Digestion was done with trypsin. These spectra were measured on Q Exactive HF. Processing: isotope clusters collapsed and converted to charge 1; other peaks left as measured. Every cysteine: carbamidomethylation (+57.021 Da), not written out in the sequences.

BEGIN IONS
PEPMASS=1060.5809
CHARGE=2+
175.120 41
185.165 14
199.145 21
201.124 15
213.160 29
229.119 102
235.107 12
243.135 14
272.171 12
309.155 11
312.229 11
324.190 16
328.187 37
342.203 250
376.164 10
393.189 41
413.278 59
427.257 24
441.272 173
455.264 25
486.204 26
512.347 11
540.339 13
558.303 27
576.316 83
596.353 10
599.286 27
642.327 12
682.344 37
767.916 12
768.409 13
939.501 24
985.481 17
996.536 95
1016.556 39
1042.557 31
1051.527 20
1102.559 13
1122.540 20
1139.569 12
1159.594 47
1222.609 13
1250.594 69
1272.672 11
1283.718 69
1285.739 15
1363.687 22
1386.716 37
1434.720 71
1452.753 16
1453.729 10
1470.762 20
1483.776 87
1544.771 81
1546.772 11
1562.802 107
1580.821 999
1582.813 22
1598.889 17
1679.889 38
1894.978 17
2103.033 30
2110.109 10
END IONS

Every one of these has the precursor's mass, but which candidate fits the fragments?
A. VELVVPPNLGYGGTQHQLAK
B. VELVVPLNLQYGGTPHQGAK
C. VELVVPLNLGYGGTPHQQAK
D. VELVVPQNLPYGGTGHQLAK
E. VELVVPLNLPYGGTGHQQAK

VELVVPPNLGYGGTQHQLAK (A). The counts of b and y ions that match are 13 for A, 7 for B, 7 for C, 8 for D and 7 for E.

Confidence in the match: confident
Labelled peaks: 185.165 internal-LV-CO, 199.145 internal-VV, 201.124 a2+, 213.160 internal-LV, 229.119 b2+, 243.135 internal-EL, 309.155 internal-PPN, 312.229 internal-LVV, 324.190 b3-H2O+, 342.203 b3+, 413.278 a4+, 441.272 b4+, 512.347 a5+, 540.339 b5+, 596.353 y5+, 642.327 internal-PPNLGY, 939.501 y9+, 1102.559 y10+, 1159.594 y11+, 1272.672 y12+, 1386.716 y13+, 1483.776 y14+, 1562.802 y15-H2O+, 1580.821 y15+, 1679.889 y16+